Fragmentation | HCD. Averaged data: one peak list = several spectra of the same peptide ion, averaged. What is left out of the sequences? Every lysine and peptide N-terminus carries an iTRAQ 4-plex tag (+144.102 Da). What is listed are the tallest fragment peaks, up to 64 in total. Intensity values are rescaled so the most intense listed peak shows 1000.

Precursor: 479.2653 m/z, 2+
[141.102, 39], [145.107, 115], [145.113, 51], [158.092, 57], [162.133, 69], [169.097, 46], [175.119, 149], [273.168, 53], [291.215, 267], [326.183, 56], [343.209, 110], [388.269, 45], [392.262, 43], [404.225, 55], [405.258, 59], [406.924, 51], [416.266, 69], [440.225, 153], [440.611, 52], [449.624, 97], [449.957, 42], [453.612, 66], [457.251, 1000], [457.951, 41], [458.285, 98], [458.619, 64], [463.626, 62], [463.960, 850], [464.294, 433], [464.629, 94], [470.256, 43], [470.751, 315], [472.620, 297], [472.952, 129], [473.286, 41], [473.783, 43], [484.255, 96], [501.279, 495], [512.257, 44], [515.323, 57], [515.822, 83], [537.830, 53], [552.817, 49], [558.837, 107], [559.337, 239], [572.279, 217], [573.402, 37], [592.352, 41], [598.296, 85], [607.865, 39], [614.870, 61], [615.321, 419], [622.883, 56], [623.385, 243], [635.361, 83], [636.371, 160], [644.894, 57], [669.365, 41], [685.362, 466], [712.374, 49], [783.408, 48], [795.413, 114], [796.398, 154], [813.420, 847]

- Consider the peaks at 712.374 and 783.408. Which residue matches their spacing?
  The step is 71.034; alanine (A) has residue mass 71.037 and matches it.

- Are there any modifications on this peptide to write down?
  Modifications to report: none.

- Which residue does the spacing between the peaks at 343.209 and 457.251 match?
  The interval measures 114.042 and matches asparagine (N), residue mass 114.043.

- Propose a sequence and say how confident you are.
  QLDNPAR - firm

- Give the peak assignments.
  - 175.119: y_1 +R
- 343.209: y_3 +PA
- 457.251: y_4 +N
- 572.279: y_5 +D
- 685.362: y_6 +L
- 273.168: b_1 +Q
- 501.279: b_3 +LD
- 615.321: b_4 +N
- 712.374: b_5 +P
- 783.408: b_6 +A
- 158.092: y_1-NH3
- 326.183: y_3-NH3
- 440.225: y_4-NH3
- 484.255: b_3-NH3
- 598.296: b_4-NH3
- 473.286: a_3
- 470.256: precursor-H2O(2+)
- 470.751: precursor-NH3(2+)
- 145.107: cleaved tag

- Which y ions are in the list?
  y1, y3, y4, y5 and y6.

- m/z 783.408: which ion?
  The peak at m/z 783.408 belongs to b_6, i.e. the first 6 residues (QLDNPA), charge 1+.

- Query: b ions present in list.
  b1, b3, b4, b5 and b6.